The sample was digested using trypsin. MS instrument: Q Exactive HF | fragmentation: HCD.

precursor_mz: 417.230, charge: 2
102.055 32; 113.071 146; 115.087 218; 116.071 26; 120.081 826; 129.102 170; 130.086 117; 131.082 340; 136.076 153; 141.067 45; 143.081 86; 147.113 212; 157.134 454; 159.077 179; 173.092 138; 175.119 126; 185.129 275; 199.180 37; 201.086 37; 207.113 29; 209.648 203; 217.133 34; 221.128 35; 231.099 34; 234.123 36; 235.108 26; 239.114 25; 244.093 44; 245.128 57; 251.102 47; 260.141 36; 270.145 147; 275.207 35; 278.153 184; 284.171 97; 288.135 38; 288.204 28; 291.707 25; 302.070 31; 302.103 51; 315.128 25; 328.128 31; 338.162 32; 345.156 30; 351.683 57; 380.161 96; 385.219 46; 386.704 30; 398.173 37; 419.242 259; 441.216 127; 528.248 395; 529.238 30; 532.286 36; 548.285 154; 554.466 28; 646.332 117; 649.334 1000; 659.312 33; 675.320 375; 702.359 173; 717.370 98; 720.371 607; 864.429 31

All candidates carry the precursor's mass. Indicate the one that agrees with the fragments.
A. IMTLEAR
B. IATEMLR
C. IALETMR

Selected: B, IATEMLR. Matched b and y ions by option: 3 for A, 7 for B and 4 for C.

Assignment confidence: confident
Annotated peaks: 102.055 -> E immonium; 157.134 -> a2; 173.092 -> internal-AT; 175.119 -> y1; 185.129 -> b2; 231.099 -> internal-TE; 288.204 -> y2; 351.683 -> y6-H2O^2; 419.242 -> y3; 528.248 -> b5-H2O; 548.285 -> y4; 649.334 -> y5; 702.359 -> y6-H2O; 720.371 -> y6
Probable second peptide in the scan: AAENFANFTHK, charge 3, m/z 417.20; its peaks: 143.081 -> b2; 147.113 -> y1; 284.171 -> y2; 385.219 -> y3; 532.286 -> y4; 646.332 -> y5; 717.370 -> y6